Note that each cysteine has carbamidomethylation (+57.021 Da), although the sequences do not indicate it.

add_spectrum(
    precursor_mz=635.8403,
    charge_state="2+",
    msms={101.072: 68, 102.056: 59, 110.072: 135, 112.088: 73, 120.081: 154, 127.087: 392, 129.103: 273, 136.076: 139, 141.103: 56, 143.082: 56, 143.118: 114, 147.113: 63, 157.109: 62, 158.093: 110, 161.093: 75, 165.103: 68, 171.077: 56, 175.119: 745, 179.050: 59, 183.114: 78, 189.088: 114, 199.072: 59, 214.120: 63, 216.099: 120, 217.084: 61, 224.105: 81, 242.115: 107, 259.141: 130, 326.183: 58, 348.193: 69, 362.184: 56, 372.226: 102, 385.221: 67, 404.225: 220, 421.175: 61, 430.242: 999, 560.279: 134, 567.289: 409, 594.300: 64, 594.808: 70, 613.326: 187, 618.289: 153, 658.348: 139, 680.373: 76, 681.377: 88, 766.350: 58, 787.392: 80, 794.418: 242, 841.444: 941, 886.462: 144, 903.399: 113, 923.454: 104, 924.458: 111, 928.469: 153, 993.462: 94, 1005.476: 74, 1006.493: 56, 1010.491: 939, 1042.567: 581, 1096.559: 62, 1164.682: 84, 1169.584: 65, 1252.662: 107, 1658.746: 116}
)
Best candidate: IDRVEIDSPAR
Estimated confidence: secure
Mods: none; Formula: C53H91N17O19; Precursor error: -1.3 ppm; Intensity explained: 42%
Peak labels:
imm E	102.056
imm R-NH3	112.088
y1-H2O	157.109
y1-NH3	158.093
y1	175.119
y3-NH3	326.183
b3	385.221
y4	430.242
b5	613.326
y6	658.348
y7	787.392
b7	841.444
y8	886.462
b8	928.469
y9	1042.567
b10	1096.559

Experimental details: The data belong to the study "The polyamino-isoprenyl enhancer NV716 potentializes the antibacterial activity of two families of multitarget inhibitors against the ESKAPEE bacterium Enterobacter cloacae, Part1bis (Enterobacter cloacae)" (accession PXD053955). Origin (species): Enterobacter cloacae. Sample details: strain: ATCC 23355; material: cell lysate; extract: streptavidin enrichment of click-labelled proteins. Proteolytic enzyme: trypsin. The instrument used was Q Exactive Plus. Fragments with a clear isotope pattern were recalculated as singly charged ions.